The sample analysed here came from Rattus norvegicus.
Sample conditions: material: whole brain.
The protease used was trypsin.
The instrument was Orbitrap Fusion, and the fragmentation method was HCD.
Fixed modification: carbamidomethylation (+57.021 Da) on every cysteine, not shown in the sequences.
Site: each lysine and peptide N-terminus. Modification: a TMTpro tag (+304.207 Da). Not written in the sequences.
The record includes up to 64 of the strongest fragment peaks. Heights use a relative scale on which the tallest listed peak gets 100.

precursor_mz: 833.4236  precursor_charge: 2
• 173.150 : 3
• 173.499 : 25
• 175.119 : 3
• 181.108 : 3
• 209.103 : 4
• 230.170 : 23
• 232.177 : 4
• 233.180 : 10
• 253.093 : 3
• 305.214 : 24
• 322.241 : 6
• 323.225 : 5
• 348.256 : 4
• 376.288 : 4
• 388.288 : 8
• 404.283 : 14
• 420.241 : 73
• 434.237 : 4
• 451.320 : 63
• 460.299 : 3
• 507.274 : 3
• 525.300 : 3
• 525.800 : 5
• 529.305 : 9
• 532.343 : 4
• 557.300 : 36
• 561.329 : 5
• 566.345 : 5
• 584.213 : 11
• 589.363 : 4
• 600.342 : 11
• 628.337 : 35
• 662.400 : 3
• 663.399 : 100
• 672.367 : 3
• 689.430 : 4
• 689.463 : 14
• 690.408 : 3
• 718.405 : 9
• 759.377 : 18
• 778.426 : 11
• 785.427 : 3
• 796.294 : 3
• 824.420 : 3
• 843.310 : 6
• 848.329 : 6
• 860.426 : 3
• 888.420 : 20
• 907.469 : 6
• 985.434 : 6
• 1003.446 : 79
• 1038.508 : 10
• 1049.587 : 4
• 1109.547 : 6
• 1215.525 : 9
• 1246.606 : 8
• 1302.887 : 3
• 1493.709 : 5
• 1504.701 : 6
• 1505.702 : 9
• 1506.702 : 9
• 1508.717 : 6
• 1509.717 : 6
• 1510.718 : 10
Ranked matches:
  DHAMEDPDK (confidence 99%)
Source protein: (E3-independent) E2 ubiquitin-conjugating enzyme (Ube2o, A0A8I6A0W6)
Position in protein: 407-415
Marked peaks: 451.320 -> y1+, 566.345 -> y2+, 663.399 -> y3+, 778.426 -> y4+, 907.469 -> y5+, 1038.508 -> y6+, 1109.547 -> y7+, 1246.606 -> y8+, 420.241 -> b1+, 557.300 -> b2+, 628.337 -> b3+, 759.377 -> b4+, 888.420 -> b5+, 1003.446 -> b6+, 1215.525 -> b8+, 985.434 -> b6-H2O+, 529.305 -> a2+, 600.342 -> a3+, 860.426 -> a5+, 824.420 -> precursor-H2O++, 181.108 -> int HA-CO, 209.103 -> int HA, 305.214 -> whole tag